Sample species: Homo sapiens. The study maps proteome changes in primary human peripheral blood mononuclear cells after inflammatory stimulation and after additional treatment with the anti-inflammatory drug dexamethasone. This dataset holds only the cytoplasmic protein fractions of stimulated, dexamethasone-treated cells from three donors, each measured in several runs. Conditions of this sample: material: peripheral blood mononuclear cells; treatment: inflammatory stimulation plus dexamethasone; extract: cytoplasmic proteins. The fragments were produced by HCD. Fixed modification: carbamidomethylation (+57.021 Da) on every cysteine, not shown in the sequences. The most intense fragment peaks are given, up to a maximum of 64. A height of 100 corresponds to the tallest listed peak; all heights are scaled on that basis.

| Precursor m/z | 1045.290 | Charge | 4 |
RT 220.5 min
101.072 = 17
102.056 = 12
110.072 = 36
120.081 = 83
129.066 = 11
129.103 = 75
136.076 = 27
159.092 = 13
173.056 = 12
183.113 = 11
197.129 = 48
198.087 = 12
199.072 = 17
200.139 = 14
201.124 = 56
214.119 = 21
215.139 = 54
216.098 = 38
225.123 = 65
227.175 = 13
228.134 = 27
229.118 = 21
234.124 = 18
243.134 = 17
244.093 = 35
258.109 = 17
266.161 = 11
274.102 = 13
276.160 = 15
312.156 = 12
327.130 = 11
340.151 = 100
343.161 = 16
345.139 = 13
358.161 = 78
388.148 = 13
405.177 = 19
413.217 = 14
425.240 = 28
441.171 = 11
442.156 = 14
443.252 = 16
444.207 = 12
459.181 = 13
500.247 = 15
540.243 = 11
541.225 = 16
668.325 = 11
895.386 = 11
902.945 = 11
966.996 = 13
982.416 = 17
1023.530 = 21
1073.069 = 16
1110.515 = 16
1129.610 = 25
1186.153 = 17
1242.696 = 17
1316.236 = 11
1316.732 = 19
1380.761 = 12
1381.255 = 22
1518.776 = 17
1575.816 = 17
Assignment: ELDINTDGAVNFQEFLILVIKMGVAAHKKSHEESHKE with an M+1 precursor
Estimated confidence: moderate
Close rivals: ELDINTDGAVN(+0.98)FQEFLILVIKMGVAAHKKSHEESHKE (very weak); ELDINTDGAVNFQ(+0.98)EFLILVIKMGVAAHKKSHEESHKE (very weak)
Source protein: Protein S100-A8 (S100A8, P05109) | Species: Homo sapiens | Precursor neutral mass: 4177.131 Da (M+1 peak)
Fragment annotation, assuming the first: b3-H2O 340.151, Imm-F 120.081, b3 358.161, b2-H2O 225.123, LD-CO internal 201.124, a2 215.139, NT internal 216.098, Imm-H 110.072, DGA internal 244.093, IN internal 228.134, y20(2+) 1129.610, y24(2+)+i 1381.255, VN internal 214.119, LD internal 229.118, y18(2+) 1023.530, y23(2+)+i 1316.732, FQE internal 405.177, y21(2+) 1186.153, QE internal 258.109, y8 982.416, y22(2+) 1242.696, Imm-Q 101.072, b2 243.134, DIN internal 343.161, y19(2+) 1073.069, y9 1110.515, y4 500.247, y2 276.160, y3 413.217, IN-CO internal 200.139, TDGA internal 345.139, LI internal 227.175, NTDG internal 388.148, TDG internal 274.102, y17(2+) 966.996, NT-H2O internal 198.087, DG internal 173.056, a1 102.056, DINT internal 444.207, y24(2+) 1380.761, b6-H2O 668.325, GA internal 129.066, y16(2+) 902.945, HK internal 266.161, y7 895.386, y23(2+) 1316.236